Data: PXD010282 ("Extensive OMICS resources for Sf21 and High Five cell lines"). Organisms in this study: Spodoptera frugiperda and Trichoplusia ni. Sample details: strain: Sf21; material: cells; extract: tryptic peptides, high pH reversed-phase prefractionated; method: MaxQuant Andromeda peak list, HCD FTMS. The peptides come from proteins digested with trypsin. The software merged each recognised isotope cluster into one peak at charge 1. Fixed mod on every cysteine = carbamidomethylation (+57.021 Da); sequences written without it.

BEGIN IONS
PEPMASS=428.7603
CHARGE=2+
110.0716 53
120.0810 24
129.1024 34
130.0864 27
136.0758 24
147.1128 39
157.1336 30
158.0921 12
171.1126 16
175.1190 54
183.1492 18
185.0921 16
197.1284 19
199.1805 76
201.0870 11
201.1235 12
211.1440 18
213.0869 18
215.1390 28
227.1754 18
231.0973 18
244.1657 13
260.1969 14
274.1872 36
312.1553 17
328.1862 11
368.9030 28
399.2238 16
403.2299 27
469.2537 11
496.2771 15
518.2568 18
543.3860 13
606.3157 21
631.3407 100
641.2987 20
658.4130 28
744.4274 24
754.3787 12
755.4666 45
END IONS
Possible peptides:
1. TPDVLAIK [99%]
Elemental formula: C39H69N9O12
Calculated mass: 855.5066 Da
Precursor mass error: -0.6 ppm
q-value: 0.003
Observed mass: 855.506 Da
Order not fixed by the main ion series: V4-A6
Fragment ions:
- y1-H2O, 129.1024
- y1-NH3, 130.0864
- y1, 147.1128
- a2, 171.1126
- y2, 260.1969
- y5, 543.3860
- y6, 658.4130
- y7, 755.4666